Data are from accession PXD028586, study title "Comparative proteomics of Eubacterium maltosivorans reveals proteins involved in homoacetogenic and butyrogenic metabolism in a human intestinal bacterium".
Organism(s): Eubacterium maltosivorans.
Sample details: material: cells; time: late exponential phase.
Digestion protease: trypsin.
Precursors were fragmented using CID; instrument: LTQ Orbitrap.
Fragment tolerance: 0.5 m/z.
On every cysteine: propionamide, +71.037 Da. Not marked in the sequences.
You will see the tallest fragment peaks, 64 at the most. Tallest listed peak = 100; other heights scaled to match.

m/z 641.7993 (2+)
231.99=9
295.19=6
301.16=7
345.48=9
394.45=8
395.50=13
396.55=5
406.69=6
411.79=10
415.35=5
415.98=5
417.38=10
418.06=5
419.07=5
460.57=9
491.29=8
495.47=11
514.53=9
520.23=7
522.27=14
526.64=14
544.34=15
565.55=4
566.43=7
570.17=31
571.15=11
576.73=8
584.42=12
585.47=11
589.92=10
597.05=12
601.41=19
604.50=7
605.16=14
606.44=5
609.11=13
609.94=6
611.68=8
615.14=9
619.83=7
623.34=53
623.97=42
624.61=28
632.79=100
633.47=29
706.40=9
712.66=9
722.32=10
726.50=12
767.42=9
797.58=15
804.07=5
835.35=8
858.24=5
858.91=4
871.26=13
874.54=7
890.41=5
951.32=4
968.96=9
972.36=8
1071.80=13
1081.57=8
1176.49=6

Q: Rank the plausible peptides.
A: {"QGGADGATVMYGR": "98%"}

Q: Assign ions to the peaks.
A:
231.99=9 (none)
295.19=6 (none)
301.16=7 (none)
345.48=9 (none)
394.45=8 (none)
395.50=13 (y3)
396.55=5 (none)
406.69=6 (none)
411.79=10 (none)
415.35=5 (none)
415.98=5 (none)
417.38=10 (none)
418.06=5 (none)
419.07=5 (none)
460.57=9 (none)
491.29=8 (none)
495.47=11 (none)
514.53=9 (none)
520.23=7 (none)
522.27=14 (none)
526.64=14 (y4)
544.34=15 (none)
565.55=4 (none)
566.43=7 (none)
570.17=31 (none)
571.15=11 (none)
576.73=8 (none)
584.42=12 (none)
585.47=11 (none)
589.92=10 (none)
597.05=12 (none)
601.41=19 (none)
604.50=7 (none)
605.16=14 (none)
606.44=5 (none)
609.11=13 (none)
609.94=6 (none)
611.68=8 (none)
615.14=9 (none)
619.83=7 (none)
623.34=53 (none)
623.97=42 (none)
624.61=28 (none)
632.79=100 (prec-18(2+))
633.47=29 (none)
706.40=9 (none)
712.66=9 (none)
722.32=10 (none)
726.50=12 (y6)
767.42=9 (none)
797.58=15 (y7)
804.07=5 (none)
835.35=8 (none)
858.24=5 (none)
858.91=4 (none)
871.26=13 (none)
874.54=7 (none)
890.41=5 (none)
951.32=4 (none)
968.96=9 (none)
972.36=8 (none)
1071.80=13 (none)
1081.57=8 (none)
1176.49=6 (none)

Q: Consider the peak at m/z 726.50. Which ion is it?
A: The signal at m/z 726.50 is annotated y6: the last 6 residues (TVMYGR), charge 1+.

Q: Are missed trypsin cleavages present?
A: Missed sites: 0.